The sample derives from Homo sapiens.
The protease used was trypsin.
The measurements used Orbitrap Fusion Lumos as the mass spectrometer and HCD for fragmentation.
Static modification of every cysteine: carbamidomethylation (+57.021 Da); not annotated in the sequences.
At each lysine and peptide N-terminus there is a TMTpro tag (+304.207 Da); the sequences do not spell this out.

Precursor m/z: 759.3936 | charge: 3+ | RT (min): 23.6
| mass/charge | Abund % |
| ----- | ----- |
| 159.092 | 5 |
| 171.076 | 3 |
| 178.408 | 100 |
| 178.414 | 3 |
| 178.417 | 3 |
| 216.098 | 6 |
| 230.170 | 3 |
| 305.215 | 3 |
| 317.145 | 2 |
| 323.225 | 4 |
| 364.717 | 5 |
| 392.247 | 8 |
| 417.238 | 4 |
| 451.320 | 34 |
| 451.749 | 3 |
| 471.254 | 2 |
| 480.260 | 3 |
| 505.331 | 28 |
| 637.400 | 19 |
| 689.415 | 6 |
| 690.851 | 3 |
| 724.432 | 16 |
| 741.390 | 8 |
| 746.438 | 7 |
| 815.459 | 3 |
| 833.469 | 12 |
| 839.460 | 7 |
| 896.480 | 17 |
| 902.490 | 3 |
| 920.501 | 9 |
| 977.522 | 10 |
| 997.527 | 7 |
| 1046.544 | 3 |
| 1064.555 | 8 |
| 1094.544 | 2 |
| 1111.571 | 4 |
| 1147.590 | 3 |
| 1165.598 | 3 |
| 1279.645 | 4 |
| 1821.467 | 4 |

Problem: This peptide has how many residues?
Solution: Length: 17 residues.

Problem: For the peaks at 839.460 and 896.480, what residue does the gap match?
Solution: A difference of 57.020 is observed; it matches glycine (G), residue mass 57.021.

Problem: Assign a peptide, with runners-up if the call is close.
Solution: {"SLPSGSSGSTNTGDSWK": "very high"}

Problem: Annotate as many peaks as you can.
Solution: 159.092 is Imm-W, 216.098 is int TN, 305.215 is tag ion, 317.145 is int TNT, 392.247 is b1, 451.320 is y1, 505.331 is b2, 637.400 is y2, 689.415 is b4, 724.432 is y3, 746.438 is b5, 815.459 is b6-18, 833.469 is b6, 839.460 is y4, 896.480 is y5, 902.490 is b7-18, 920.501 is b7, 977.522 is b8, 997.527 is y6, 1046.544 is b9-18, 1064.555 is b9, 1094.544 is y7-17, 1111.571 is y7, 1147.590 is b10-18, 1165.598 is b10, 1279.645 is b11

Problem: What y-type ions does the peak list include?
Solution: y1, y2, y3, y4, y5, y6 and y7.